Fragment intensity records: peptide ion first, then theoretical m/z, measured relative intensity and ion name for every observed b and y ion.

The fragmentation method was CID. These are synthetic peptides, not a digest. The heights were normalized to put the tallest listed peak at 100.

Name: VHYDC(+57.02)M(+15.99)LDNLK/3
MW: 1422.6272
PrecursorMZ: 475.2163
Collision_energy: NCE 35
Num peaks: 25
147.113 16 y1
237.135 11 b2
245.137 8 y4 2+
258.116 7 b4 2+
260.197 19 y2
338.131 17 b5 2+
374.240 28 y3
375.197 33 y6 2+
400.198 17 b3
411.649 97 b6 2+
455.212 50 y7 2+
468.191 36 b7 2+
489.267 90 y4
512.726 17 y8 2+
515.225 17 b4
525.705 8 b8 2+
582.726 12 b9 2+
594.257 6 y9 2+
602.351 100 y5
639.268 25 b10 2+
675.255 19 b5
749.386 27 y6
822.291 19 b6
1024.444 1 y8
1164.445 1 b9

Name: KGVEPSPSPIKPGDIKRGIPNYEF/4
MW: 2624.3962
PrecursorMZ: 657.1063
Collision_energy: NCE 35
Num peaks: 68
186.124 1 b2
256.147 1 b5 2+
285.192 1 b3
295.129 1 y2
299.663 1 b6 2+
348.190 1 b7 2+
374.217 1 b11 3+
375.201 1 y9 3+
391.706 2 b8 2+
406.568 1 b12 3+
414.235 4 b4
425.575 1 b13 3+
440.232 1 b9 2+
451.238 1 y11 3+
458.192 2 y3
470.245 2 y12 3+
496.774 2 b10 2+
498.251 1 y8 2+
501.612 1 b15 3+
502.596 1 y13 3+
511.287 2 b5
544.310 2 b16 3+
545.295 2 y14 3+
560.822 7 b11 2+
562.298 5 y9 2+
572.235 2 y4
596.344 8 b17 3+
598.320 11 b6
609.348 19 b12 2+
618.840 23 y10 2+
637.859 3 b13 2+
669.288 5 y5
676.702 3 y18 3+
685.397 3 b20 3+
695.372 34 b7
704.865 1 y12 2+
705.713 1 y19 3+
723.411 20 b21 3+
738.064 11 y20 3+
753.391 11 y13 2+
777.766 47 b22 3+
781.078 4 y21 3+
782.372 11 y6
782.404 11 b8
815.962 9 b16 2+
817.438 3 y14 2+
820.780 100 b23 3+
833.108 17 y23 3+
873.981 4 y15 2+
879.457 1 b9
922.507 6 y16 2+
922.523 6 b18 2+
966.023 2 y17 2+
979.065 2 b19 2+
992.541 9 b10
995.495 1 y8
1014.549 2 y18 2+
1027.591 1 b20 2+
1084.613 1 b21 2+
1106.592 1 y20 2+
1120.636 3 b11
1123.589 1 y9
1171.113 1 y21 2+
1217.689 1 b12
1236.674 1 y10
1274.710 1 b13
1389.737 1 b14
1505.775 1 y13

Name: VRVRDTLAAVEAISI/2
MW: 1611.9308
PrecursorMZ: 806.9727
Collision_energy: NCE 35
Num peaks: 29
256.177 2 b2
355.245 2 b3
420.756 2 b7 2+
456.275 5 b8 2+
491.793 12 b9 2+
511.346 7 b4
541.327 10 b10 2+
605.849 100 b11 2+
626.373 34 b5
631.366 2 y6
641.367 89 b12 2+
679.388 2 y13 2+
697.909 63 b13 2+
702.403 2 y7
727.421 9 b6
741.425 53 b14 2+
757.438 3 y14 2+
773.440 1 y8
840.505 2 b7
911.542 2 b8
982.579 4 b9
987.572 2 y10
1081.648 3 b10
1102.599 1 y11
1210.690 1 b11
1258.700 1 y12
1281.727 2 b12
1357.769 3 y13
1394.811 1 b13

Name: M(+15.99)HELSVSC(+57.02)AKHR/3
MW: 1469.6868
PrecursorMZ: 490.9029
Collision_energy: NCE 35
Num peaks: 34
143.054 1 b2 2+
156.593 1 y2 2+
175.119 10 y1
207.576 1 b3 2+
256.159 2 y4 2+
264.118 1 b4 2+
285.102 19 b2
307.634 1 b5 2+
312.178 21 y2
336.174 4 y5 2+
357.168 1 b6 2+
379.690 11 y6 2+
414.144 15 b3
429.224 8 y7 2+
440.273 10 y3
472.740 23 y8 2+
511.310 11 y4
516.218 1 b9 2+
527.228 5 b4
529.282 29 y9 2+
580.265 3 b10 2+
593.803 100 y10 2+
614.260 5 b5
662.333 27 y11 2+
671.341 8 y5
713.329 3 b6
758.373 9 y6
800.361 1 b7
857.441 1 y7
944.473 2 y8
960.391 1 b8
1031.428 3 b9
1057.557 1 y9
1159.523 1 b10

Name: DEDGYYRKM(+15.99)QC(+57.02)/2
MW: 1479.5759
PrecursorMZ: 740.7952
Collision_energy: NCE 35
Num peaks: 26
245.077 2 b2
307.107 2 y2
360.104 2 b3
369.673 1 y5 2+
417.125 3 b4
450.180 1 b7 2+
451.205 2 y6 2+
454.142 5 y3
514.228 1 b8 2+
532.736 2 y7 2+
561.247 100 y8 2+
580.189 4 b5
582.237 4 y4
587.745 7 b9 2+
618.760 29 y9 2+
651.775 25 b10 2+
683.282 58 y10 2+
743.252 1 b6
899.353 9 b7
901.402 13 y6
1027.448 17 b8
1064.465 2 y7
1121.487 3 y8
1174.483 7 b9
1236.514 2 y9
1302.542 1 b10

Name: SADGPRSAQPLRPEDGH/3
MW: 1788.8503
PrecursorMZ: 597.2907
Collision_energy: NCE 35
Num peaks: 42
213.098 11 y2
274.103 1 b3
277.614 1 y5 2+
292.643 1 b6 2+
328.125 3 y3
331.125 1 b4
355.664 1 y6 2+
371.678 1 b8 2+
412.206 1 y7 2+
435.707 2 b9 2+
457.168 1 y4
460.733 7 y8 2+
484.233 1 b10 2+
524.762 1 y9 2+
554.221 5 y5
560.281 1 y10 2+
584.279 2 b6
603.797 2 y11 2+
618.826 10 b12 2+
667.352 2 b13 2+
671.311 1 b7
681.847 18 y12 2+
710.322 5 y6
730.374 3 y13 2+
731.873 17 b14 2+
742.348 4 b8
758.884 14 y14 2+
789.387 77 b15 2+
816.398 12 y15 2+
817.898 100 b16 2+
823.406 1 y7
851.916 1 y16 2+
870.406 10 b9
920.458 12 y8
967.459 1 b10
1048.517 1 y9
1080.543 1 b11
1119.554 1 y10
1206.586 1 y11
1236.644 1 b12
1459.740 1 y13
1516.761 1 y14

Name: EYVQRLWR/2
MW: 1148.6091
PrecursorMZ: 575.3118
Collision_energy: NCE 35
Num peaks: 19
175.119 11 y1
293.113 7 b2
315.695 1 y4 2+
361.198 13 y2
379.725 2 y5 2+
392.182 1 b3
395.216 1 b6 2+
429.259 5 y6 2+
474.282 19 y3
488.256 1 b7 2+
510.791 100 y7 2+
520.240 1 b4
630.383 2 y4
676.341 8 b5
758.442 2 y5
789.425 9 b6
857.510 1 y6
975.505 30 b7
1020.574 1 y7

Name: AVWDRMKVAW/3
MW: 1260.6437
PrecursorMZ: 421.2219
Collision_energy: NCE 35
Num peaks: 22
171.113 5 b2
205.097 1 y1
276.134 1 y2
314.664 1 b5 2+
317.673 1 y5 2+
357.192 1 b3
375.203 1 y3
380.184 1 b6 2+
395.723 1 y6 2+
444.231 1 b7 2+
453.237 2 y7 2+
472.219 1 b4
493.766 1 b8 2+
503.298 1 y4
529.284 1 b9 2+
546.276 100 y8 2+
595.811 2 y9 2+
628.320 1 b5
634.338 1 y5
759.361 1 b6
887.456 1 b7
905.466 1 y7

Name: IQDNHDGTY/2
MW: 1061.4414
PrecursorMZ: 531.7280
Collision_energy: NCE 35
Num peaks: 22
182.081 36 y1
242.150 29 b2
283.129 7 y2
304.643 4 b5 2+
340.150 4 y3
353.643 5 y6 2+
357.177 19 b3
362.156 1 b6 2+
390.667 12 b7 2+
411.157 3 y7 2+
441.191 29 b8 2+
455.177 7 y4
471.220 12 b4
475.186 34 y8 2+
592.236 6 y5
608.279 19 b5
706.279 16 y6
723.306 9 b6
780.327 9 b7
821.306 100 y7
881.375 27 b8
949.365 8 y8